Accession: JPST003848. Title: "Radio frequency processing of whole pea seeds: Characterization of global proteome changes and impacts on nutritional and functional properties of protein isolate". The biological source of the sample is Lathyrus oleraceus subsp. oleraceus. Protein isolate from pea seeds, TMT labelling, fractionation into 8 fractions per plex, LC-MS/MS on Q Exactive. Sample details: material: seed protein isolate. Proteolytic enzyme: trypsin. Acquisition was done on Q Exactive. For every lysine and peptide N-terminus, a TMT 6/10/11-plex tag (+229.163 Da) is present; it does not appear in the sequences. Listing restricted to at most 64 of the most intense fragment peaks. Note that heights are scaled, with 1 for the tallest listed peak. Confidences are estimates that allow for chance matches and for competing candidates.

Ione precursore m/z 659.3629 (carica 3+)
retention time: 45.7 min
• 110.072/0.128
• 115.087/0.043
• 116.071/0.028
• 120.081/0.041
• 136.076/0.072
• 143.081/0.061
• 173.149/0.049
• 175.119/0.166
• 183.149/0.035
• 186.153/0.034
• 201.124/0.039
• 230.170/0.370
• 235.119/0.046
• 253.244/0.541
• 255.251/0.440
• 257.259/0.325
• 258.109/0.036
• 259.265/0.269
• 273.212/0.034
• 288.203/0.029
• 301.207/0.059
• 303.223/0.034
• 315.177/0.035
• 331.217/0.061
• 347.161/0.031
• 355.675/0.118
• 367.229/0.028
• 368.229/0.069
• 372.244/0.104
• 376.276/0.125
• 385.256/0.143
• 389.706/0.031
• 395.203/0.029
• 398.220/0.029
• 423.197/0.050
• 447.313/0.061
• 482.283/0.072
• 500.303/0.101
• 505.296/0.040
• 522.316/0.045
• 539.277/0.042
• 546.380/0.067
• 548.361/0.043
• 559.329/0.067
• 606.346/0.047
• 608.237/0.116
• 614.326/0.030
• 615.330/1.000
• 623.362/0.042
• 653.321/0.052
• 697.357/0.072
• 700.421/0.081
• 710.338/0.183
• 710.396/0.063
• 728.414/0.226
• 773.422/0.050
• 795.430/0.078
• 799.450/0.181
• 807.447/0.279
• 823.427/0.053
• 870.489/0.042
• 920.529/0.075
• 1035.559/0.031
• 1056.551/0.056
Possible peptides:
  AAQDIAAADLPSTHPIR 0.99
PTMs: only the fixed ones; Chemical formula: C83[13C]4H143N24[15N]O27; Matched intensity: 51%; Protein: 14-3-3-like protein B (KIW84_051569, A0A9D5AG37); Position in protein: 176-192
Peak identities: 110.07 = imm(H), 115.09 = internal AA-CO, 143.08 = internal AA, 175.12 = y1, 230.17 = cleaved tag, 235.12 = internal HP, 258.11 = internal AAD, 273.21 = a1, 288.20 = y2, 301.21 = b1, 368.23 = y3-NH3, 372.24 = b2, 385.26 = y3, 423.20 = internal PSTH, 500.30 = b3, 522.32 = y4, 615.33 = b4, 623.36 = y5, 700.42 = a5, 710.40 = y6, 728.41 = b5, 799.45 = b6, 807.45 = y7, 870.49 = b7, 920.53 = y8, 1035.56 = y9, 1056.55 = b9